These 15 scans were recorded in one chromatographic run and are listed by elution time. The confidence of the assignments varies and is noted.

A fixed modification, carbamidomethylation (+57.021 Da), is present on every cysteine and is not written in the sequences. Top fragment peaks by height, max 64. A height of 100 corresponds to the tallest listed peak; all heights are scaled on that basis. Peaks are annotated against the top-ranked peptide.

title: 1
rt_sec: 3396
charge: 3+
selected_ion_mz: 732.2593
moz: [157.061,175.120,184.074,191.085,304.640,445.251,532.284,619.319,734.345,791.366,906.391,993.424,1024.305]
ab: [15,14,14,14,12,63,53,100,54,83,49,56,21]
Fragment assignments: 175.120 [y1] | 445.251 [y5] | 532.284 [y6] | 619.319 [y7] | 734.345 [y8] | 791.366 [y9] | 906.391 [y10] | 993.424 [y11] | 1024.305 [b9-H2O]
Rank 1: MS(ph)TSHSDESCSDGDSSGGGVR, outside chance, 25% or MSTSHS(ph)DESCSDGDSSGGGVR, outside chance, 20% or MSTS(ph)HSDESCSDGDSSGGGVR, outside chance, 20% or MST(ph)SHSDESCSDGDSSGGGVR, outside chance, 15%

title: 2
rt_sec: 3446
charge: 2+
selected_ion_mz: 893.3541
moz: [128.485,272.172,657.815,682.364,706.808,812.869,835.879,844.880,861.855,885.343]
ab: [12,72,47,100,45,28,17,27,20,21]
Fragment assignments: 272.172 [y2] | 682.364 [y6] | 706.808 [y13^2+] | 657.815 [y13-H3PO4^2+]
Rank 1: (pyro)-QM(ox)DPSGGQHS(ph)PNAQPR, uncertain, 55% or (pyro)-QM(ox)DPS(ph)GGQHSPNAQPR, outside chance, 5%

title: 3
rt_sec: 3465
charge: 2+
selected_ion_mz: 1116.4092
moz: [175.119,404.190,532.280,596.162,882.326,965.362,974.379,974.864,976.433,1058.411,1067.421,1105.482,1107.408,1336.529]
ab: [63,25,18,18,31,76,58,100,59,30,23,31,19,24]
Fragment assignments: 175.119 [y1] | 404.190 [y3] | 532.280 [y4] | 976.433 [y8] | 1105.482 [y9] | 882.326 [y15-H3PO4^2+] | 974.379 [y17-H3PO4^2+] | 1067.421 [precursor-H3PO4^2+] | 1107.408 [precursor-H2O^2+] | 596.162 [internal-PST(ph)DD]
Rank 1: VSPST(ph)DDDDDEGEEEKNDR, uncertain, 45% or VSPS(ph)TDDDDDEGEEEKNDR, outside chance, 20% or VS(ph)PSTDDDDDEGEEEKNDR, outside chance, 20%

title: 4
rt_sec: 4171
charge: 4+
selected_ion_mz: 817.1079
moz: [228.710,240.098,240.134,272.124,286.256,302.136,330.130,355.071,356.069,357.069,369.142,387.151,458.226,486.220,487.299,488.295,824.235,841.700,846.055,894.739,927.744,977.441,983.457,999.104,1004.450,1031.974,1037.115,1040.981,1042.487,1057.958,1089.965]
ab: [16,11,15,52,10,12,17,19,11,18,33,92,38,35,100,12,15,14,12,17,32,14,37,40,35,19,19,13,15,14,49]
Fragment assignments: 487.299 [y4] | 1089.965 [y18^2+] | 841.700 [y21^3+] | 1037.115 [y26^3+] | 272.124 [b3] | 387.151 [b4] | 486.220 [b5] | 1040.981 [y18-H3PO4^2+] | 369.142 [b4-H2O] | 458.226 [a5] | 330.130 [internal-VDD]
Rank 1: GVDDVEQSEKPEGIEEM(ox)QHYHASS(ph)PSKR, favoured, 75% or GVDDVEQSEKPEGIEEM(ox)QHYHAS(ph)SPSKR, outside chance, 15%

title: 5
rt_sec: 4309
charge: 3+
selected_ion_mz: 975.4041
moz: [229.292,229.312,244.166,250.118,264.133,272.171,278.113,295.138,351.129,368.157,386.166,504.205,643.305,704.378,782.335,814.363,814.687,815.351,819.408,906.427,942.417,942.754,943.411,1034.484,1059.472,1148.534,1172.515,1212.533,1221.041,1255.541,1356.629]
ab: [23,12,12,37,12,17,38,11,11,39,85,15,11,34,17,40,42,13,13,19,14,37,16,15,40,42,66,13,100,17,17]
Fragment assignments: 704.378 [y6] | 819.408 [y7] | 906.427 [y8] | 1034.484 [y9] | 1148.534 [y10] | 643.305 [y11^2+] | 1356.629 [y12] | 1059.472 [y19^2+] | 1172.515 [y21^2+] | 1221.041 [y22^2+] | 1212.533 [y22-NH3^2+] | 1255.541 [y23-H3PO4^2+] | 386.166 [b4-H3PO4] | 942.754 [precursor-H3PO4^3+]
Rank 1: TSQS(ph)PPESNQETSDAHNQSDAMNQLK, favoured, 75% or TS(ph)QSPPESNQETSDAHNQSDAMNQLK, outside chance, 10%

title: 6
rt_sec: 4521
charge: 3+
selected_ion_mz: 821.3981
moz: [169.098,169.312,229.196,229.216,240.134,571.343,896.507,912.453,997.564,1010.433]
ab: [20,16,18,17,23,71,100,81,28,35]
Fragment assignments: 571.343 [y5] | 896.507 [y8] | 997.564 [y9] | 1010.433 [b8] | 912.453 [b8-H3PO4] | 169.098 [internal-PA] | 240.134 [internal-PAA]
Rank 1: RKSES(ph)ENVPAASETPVEPVVEK, outside chance, 30% or RKS(ph)ESENVPAASETPVEPVVEK, outside chance, 30%

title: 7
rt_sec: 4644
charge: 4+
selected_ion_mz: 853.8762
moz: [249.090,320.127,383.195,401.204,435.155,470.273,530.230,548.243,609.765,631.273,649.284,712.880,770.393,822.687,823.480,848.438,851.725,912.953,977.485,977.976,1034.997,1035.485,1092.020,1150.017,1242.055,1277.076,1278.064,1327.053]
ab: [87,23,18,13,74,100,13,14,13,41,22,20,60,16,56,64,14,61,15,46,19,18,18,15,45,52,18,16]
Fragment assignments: 470.273 [y4] | 823.480 [y7] | 712.880 [y12^2+] | 770.393 [y13^2+] | 848.438 [y15^2+] | 912.953 [y16^2+] | 977.485 [y17^2+] | 1034.997 [y18^2+] | 1092.020 [y19^2+] | 249.090 [b2] | 320.127 [b3] | 435.155 [b4] | 548.243 [b5] | 649.284 [b6] | 1277.076 [y23-H3PO4^2+] | 530.230 [b5-H2O] | 631.273 [b6-H2O] | 401.204 [internal-ADLT]
Rank 1: TM(ox)ADLTIADS(ph)DNDEEGVDTNKEEPKQPPTR, secure, 98%
PTMs: oxidation on M2 and phosphorylation on S10
Elemental formula: C135H219N38O61PS
Mass error: +2.8 ppm
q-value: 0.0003
Order not shown by the fragments: T1-M2, I7-D11, G16-V17, T19-E23, P24-Q26, P27-R30

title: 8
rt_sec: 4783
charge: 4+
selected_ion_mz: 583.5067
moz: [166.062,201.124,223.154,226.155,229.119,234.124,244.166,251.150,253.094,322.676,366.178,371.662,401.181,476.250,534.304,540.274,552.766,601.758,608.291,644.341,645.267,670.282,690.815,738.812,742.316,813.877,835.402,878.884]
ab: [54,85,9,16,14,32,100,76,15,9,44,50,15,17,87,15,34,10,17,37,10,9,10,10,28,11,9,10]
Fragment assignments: 244.166 [y2] | 645.267 [y5] | 742.316 [y6] | 371.662 [y6^2+] | 601.758 [y10^2+] | 251.150 [b2] | 366.178 [b3] | 226.155 [y2-H2O] | 476.250 [y4-H3PO4] | 644.341 [y6-H3PO4] | 322.676 [y6-H3PO4^2+] | 552.766 [y10-H3PO4^2+] | 690.815 [y12-H3PO4^2+] | 835.402 [b8-H2O] | 223.154 [a2] | 201.124 [internal-DL-CO] | 229.119 [internal-DL] | 253.094 [internal-HD]
Rank 1: IHDLEGTSFEHGEHPAYS(ph)PK, probable, 90%
PTMs: phosphorylation on S18
Elemental formula: C100H144N27O36P
Mass error: -1.2 ppm
Order not shown by the fragments: I1-H2, L4-E10, H11-H14, A16-S18, P19-K20

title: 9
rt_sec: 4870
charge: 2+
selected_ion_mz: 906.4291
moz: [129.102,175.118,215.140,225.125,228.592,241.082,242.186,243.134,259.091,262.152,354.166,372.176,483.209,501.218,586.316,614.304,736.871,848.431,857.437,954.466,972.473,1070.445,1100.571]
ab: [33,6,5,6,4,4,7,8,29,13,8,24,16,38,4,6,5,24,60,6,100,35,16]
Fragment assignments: 175.118 [y1] | 262.152 [y2] | 1070.445 [y10] | 243.134 [b2] | 372.176 [b3] | 501.218 [b4] | 614.304 [b5] | 972.473 [y10-H3PO4] | 1100.571 [y11-H3PO4] | 225.125 [b2-H2O] | 354.166 [b3-H2O] | 483.209 [b4-H2O] | 215.140 [a2] | 857.437 [precursor-H3PO4^2+] | 241.082 [internal-EE-H2O] | 242.186 [internal-LK] | 259.091 [internal-EE]
Rank 1: EIEELKPEIAS(ph)SGSSR, outside chance, 30% or EIEELKPEIASSGS(ph)SR, outside chance, 25% or EIEELKPEIASS(ph)GSSR, outside chance, 25% or EIEELKPEIASSGSS(ph)R, outside chance, 10%

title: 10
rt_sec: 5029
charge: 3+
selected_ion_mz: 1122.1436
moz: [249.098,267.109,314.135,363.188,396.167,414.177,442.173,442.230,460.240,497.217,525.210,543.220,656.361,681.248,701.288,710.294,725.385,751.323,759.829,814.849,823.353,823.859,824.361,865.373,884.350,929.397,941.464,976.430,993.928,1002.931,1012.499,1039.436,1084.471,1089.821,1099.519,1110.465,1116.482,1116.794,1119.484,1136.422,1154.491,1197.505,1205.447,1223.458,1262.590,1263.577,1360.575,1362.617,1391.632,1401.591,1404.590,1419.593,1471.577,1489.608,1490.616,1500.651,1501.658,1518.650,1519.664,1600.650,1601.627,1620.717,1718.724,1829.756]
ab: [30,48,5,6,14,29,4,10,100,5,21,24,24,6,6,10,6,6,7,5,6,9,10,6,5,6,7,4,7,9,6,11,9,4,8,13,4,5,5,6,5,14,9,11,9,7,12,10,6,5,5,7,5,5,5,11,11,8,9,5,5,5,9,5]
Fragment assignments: 363.188 [y3] | 460.240 [y4] | 656.361 [y6] | 823.353 [y7] | 1039.436 [y9] | 1110.465 [y10] | 1197.505 [y11] | 1360.575 [y12] | 1489.608 [y13] | 1718.724 [y15] | 267.109 [b2] | 414.177 [b3] | 543.220 [b4] | 884.350 [b7] | 1136.422 [b9] | 1223.458 [b10] | 1419.593 [b12] | 710.294 [b12^2+] | 1518.650 [b13] | 759.829 [b13^2+] | 823.859 [b14^2+] | 1002.931 [b17^2+] | 1084.471 [b18^2+] | 442.230 [y4-H2O] | 725.385 [y7-H3PO4] | 941.464 [y9-H3PO4] | 1012.499 [y10-H3PO4] | 1099.519 [y11-H3PO4] | 1262.590 [y12-H3PO4] | 1391.632 [y13-H3PO4] | 1600.650 [y14-NH3] | 1829.756 [y16-NH3] | 1362.617 [y25-H3PO4^2+] | 249.098 [b2-H2O] | 396.167 [b3-H2O] | 525.210 [b4-H2O] | 1205.447 [b10-H2O] | 701.288 [b12-H2O^2+] | 1500.651 [b13-H2O] | 814.849 [b14-H2O^2+] | 865.373 [b15-H2O^2+] | 929.397 [b16-H2O^2+] | 993.928 [b17-H2O^2+] | 1154.491 [b20-H2O^2+] | 314.135 [internal-PSE] | 681.248 [internal-PEDDHS] | 824.361 [b14^2+ isotope] | 1490.616 [y13 isotope] | 1501.658 [b13-H2O isotope] | 1519.664 [b13 isotope]
Rank 1: EHFEPEDDHSPVVQTQEYSASES(ph)PVPSEK, secure, 98%
PTMs: phosphorylation on S23
Elemental formula: C141H207N36O58P
Mass error: -0.1 ppm
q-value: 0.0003
Order not shown by the fragments: E1-H2, P5-D7, D8-H9, P11-V12, T15-Q16, S21-E22, P24-V25, S27-K29

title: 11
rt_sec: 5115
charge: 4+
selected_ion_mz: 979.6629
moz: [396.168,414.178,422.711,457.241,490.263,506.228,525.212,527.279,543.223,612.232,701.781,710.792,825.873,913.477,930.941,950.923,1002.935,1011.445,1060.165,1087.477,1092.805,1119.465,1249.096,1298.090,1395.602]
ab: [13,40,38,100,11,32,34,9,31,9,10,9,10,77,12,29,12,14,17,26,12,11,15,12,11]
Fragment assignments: 490.263 [y4] | 1011.445 [y8] | 506.228 [y8^2+] | 1092.805 [y28^3+] | 414.178 [b3] | 543.223 [b4] | 612.232 [b10^2+] | 1002.935 [b17^2+] | 913.477 [y8-H3PO4] | 457.241 [y8-H3PO4^2+] | 825.873 [y15-H3PO4^2+] | 1298.090 [y23-H3PO4^2+] | 396.168 [b3-H2O] | 525.212 [b4-H2O] | 1119.465 [b19-NH3^2+]
Rank 1: EHFEPEDDHSPVVQTQEYSASES(ph)PVPS(ph)EKSVER, uncertain, 55% or EHFEPEDDHSPVVQTQEYSAS(ph)ESPVPS(ph)EKSVER, outside chance, 15% or EHFEPEDDHSPVVQTQEYS(ph)ASESPVPS(ph)EKSVER, outside chance, 15%

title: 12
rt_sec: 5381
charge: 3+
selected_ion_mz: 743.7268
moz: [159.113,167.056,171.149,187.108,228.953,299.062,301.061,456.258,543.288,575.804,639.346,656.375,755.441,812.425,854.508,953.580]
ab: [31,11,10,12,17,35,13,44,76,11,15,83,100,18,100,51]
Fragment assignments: 456.258 [y4] | 543.288 [y5] | 656.375 [y6] | 755.441 [y7] | 854.508 [y8] | 953.580 [y9] | 187.108 [b2] | 812.425 [b8] | 639.346 [y6-NH3] | 159.113 [a2]
Rank 1: SVSTHTAKS(ph)PSLVVVISPSPR, favoured, 75% or SVSTHTAKSPS(ph)LVVVISPSPR, outside chance, 10%

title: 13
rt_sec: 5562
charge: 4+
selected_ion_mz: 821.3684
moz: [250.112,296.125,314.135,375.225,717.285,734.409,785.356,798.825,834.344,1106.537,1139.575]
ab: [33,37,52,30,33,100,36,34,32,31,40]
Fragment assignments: 375.225 [y3] | 734.409 [y6] | 1106.537 [y9] | 717.285 [b12^2+] | 798.825 [b13^2+] | 834.344 [b14^2+] | 785.356 [b14-H3PO4^2+] | 296.125 [internal-PSE-H2O] | 314.135 [internal-PSE]
Rank 1: SRS(ph)PSEHDISEQYAPESPVEQDPYVVEK, outside chance, 35% or SRSPS(ph)EHDISEQYAPESPVEQDPYVVEK, outside chance, 10% or SRSPSEHDIS(ph)EQYAPESPVEQDPYVVEK, outside chance, 10%

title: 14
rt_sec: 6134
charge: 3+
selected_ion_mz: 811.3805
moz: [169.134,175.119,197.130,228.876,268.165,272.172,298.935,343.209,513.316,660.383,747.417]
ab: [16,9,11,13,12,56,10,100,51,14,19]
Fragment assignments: 175.119 [y1] | 272.172 [y2] | 343.209 [y3] | 513.316 [y5] | 660.383 [y6] | 747.417 [y7] | 169.134 [internal-PV-CO] | 197.130 [internal-PV] | 268.165 [internal-APV]
Rank 1: IAPVATSS(ph)PIATSNS(ph)QSFGIAPR, outside chance, 20% or IAPVATSS(ph)PIATS(ph)NSQSFGIAPR, outside chance, 15% or IAPVATS(ph)S(ph)PIATSNSQSFGIAPR, outside chance, 10% or IAPVATSS(ph)PIAT(ph)SNSQSFGIAPR, outside chance, 5%

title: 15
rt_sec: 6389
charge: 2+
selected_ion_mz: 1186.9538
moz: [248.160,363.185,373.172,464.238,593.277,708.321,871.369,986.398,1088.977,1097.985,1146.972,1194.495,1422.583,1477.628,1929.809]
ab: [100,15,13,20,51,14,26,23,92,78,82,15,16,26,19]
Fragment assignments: 248.160 [y2] | 363.185 [y3] | 464.238 [y4] | 593.277 [y5] | 871.369 [y7] | 986.398 [y8] | 373.172 [internal-DGSL]
Rank 1: YDGSLFS(ph)S(ph)KELDYDETDTK, outside chance, 30% or YDGS(ph)LFS(ph)SKELDYDETDTK, outside chance, 25% or YDGS(ph)LFSS(ph)KELDYDETDTK, outside chance, 20% or Y(ph)DGSLFSS(ph)KELDYDETDTK, outside chance, 5%

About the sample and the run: Taxonomy: Caenorhabditis elegans. The study asks how C. elegans encodes a learned salt concentration, and seeks neuronal targets of the kinase PKC-1. Neuron-specific proteins were biotinylated by pan-neuronal TurboID and enriched with streptavidin. Total and phosphopeptide profiles were then compared between pkc-1 loss-of-function mutants and worms expressing gain-of-function pkc-1 pan-neuronally, in triplicate. Sample details: material: whole animals, neuronal proteins labelled by TurboID; genotype: pan-neuronal pkc-1(A160E) gain of function; pan-neuronal TurboID; time: young adult; extract: streptavidin-enriched proteins, phosphopeptides. The protein sample was treated with trypsin for digestion. Measured on Q Exactive HF (HCD).